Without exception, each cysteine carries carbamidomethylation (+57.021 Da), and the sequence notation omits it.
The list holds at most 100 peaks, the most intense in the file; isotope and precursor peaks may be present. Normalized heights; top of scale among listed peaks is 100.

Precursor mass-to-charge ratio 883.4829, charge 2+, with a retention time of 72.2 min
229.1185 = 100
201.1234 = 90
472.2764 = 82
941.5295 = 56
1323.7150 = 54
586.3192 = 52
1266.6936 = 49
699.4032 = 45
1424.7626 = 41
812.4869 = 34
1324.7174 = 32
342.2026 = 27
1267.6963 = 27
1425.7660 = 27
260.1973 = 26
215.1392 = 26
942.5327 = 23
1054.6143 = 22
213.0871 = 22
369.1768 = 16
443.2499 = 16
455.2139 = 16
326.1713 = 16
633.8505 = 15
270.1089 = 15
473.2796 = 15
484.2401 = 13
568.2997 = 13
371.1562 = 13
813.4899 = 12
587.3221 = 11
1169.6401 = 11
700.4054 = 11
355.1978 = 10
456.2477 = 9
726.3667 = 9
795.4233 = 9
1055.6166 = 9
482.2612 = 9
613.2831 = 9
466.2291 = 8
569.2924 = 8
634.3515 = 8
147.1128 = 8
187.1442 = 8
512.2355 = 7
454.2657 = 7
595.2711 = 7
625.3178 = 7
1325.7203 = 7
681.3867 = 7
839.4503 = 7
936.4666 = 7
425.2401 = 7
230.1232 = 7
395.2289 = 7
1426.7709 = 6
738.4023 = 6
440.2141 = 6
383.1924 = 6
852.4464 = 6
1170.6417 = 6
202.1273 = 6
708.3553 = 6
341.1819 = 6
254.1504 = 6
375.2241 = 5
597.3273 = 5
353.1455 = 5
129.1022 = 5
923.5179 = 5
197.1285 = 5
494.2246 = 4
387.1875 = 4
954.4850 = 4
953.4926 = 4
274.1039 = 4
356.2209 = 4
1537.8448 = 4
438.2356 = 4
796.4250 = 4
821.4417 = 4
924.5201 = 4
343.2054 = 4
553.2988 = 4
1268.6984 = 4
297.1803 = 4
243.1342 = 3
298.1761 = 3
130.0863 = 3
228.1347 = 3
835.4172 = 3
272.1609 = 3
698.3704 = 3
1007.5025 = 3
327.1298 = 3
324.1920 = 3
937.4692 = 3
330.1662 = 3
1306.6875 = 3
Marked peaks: y1-18 = 129.10 | y1-17 = 130.09 | y1 = 147.11 | IT-28 internal = 187.14 | IT-18 internal = 197.13 | a2 = 201.12 | a2 13C = 202.13 | PD internal = 213.09 | IT internal = 215.14 | LN internal = 228.13 | b2 = 229.12 | b2 13C = 230.12 | IE internal = 243.13 | ITG-18 internal = 254.15 | y2 = 260.20 | GPD internal = 270.11 | ITG internal = 272.16 | b3-18 = 324.19 | PDI internal = 326.17 | NPD internal = 327.13 | b3 = 342.20 | b3 13C = 343.21 | IEI internal = 356.22 | TGPD internal = 371.16 | y3 = 375.22 | GPDI internal = 383.19 | b4-18 = 425.24 | LNPD internal = 440.21 | b4 = 443.25 | y4-18 = 454.27 | PDIE internal = 455.21 | y4 = 472.28 | y4 13C = 473.28 | b5-18 = 482.26 | PDIEI internal = 568.30 | y5-17 = 569.29 | y5 = 586.32 | y5 13C = 587.32 | b6 = 597.33 | y11^2+ = 633.85 | y11^2+ 13C = 634.35 | y6-18 = 681.39 | y6 = 699.40 | y6 13C = 700.41 | y7 = 812.49 | y7 13C = 813.49 | y8-18 = 923.52 | y8-18 13C = 924.52 | b9-18 = 936.47 | b9-18 13C = 937.47 | y8 = 941.53 | y8 13C = 942.53 | b9 = 954.49 | y9 = 1054.61 | y9 13C = 1055.62 | y10 = 1169.64 | y10 13C = 1170.64 | y11 = 1266.69 | y11 13C = 1267.70 | y11 13C2 = 1268.70 | y12-17 = 1306.69 | y12 = 1323.72 | y12 13C = 1324.72 | y12 13C2 = 1325.72 | y13 = 1424.76 | y13 13C = 1425.77 | y13 13C2 = 1426.77 | y14 = 1537.84
Proposed sequence: DIITGPDIEILNPDLK [high]
Modified residues: none; Calculated monoisotopic mass: 1764.9509 Da; Precursor mass error: +0.2 ppm; Matched intensity: 86%; Cleavages seen: 14 of 15; Protein match: DNA-directed RNA polymerase subunit alpha (rpoA, A0A857DEH5); Species: Dehalobacter restrictus; Observed mass: 1764.951 Da; Order not shown by the fragments: D1-I2

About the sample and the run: Biological source: Dehalobacter restrictus. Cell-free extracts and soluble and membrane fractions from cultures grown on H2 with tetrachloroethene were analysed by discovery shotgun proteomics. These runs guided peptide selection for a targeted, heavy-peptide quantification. Sonication lysis, ultracentrifugation into soluble and membrane fractions, RapiGest, reduction/alkylation, Trypsin/LysC digestion, C18 stage tip; nanoLC C18 150 min gradient on Orbitrap Exploris 480, DDA top10 HCD. Peptides were produced with trypsin as the protease. Spectra from Orbitrap Exploris 480, fragmentation method HCD.